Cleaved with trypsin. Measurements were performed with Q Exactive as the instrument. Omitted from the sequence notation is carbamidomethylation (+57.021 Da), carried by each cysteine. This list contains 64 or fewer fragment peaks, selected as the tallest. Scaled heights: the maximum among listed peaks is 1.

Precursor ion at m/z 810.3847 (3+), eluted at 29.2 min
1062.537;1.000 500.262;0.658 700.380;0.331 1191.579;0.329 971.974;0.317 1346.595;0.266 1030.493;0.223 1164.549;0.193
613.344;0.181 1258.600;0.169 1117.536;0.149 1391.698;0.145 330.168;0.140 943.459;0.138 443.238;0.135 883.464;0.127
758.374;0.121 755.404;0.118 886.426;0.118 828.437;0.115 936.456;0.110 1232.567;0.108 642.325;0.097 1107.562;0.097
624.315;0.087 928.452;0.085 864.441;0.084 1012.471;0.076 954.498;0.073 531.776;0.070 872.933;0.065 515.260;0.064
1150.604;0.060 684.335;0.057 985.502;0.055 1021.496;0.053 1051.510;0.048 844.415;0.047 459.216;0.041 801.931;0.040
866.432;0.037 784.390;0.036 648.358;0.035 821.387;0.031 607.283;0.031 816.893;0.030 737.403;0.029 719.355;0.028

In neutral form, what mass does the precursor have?
2428.132 Da. Working: subtract the proton mass 1.00728 from the m/z, then multiply by 3.

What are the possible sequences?
#1 IGQAGSGALQAENDSSDQSIGPNGR - secure, 99%

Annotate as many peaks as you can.
443.238: y4; 500.262: y5; 613.344: y6; 624.315: b8-H2O; 642.325: b8; 700.380: y7; 737.403: b9-H2O; 755.404: b9; 828.437: y8; 866.432: b10-NH3; 883.464: b10; 943.459: y9; 954.498: b11; 1012.471: y10-H2O; 1030.493: y10; 1117.536: y11; 1232.567: y12; 1346.595: y13

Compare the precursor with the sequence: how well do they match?
Taking 810.3811 as the calculated m/z, the error equals +4.4 ppm.

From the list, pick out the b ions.
b8, b9, b10 and b11.

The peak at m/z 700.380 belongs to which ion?
The peak at m/z 700.380 is assigned to y7, which represents the last 7 residues (SIGPNGR), charge 1+.

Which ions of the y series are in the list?
y4, y5, y6, y7, y8, y9, y10, y11, y12 and y13.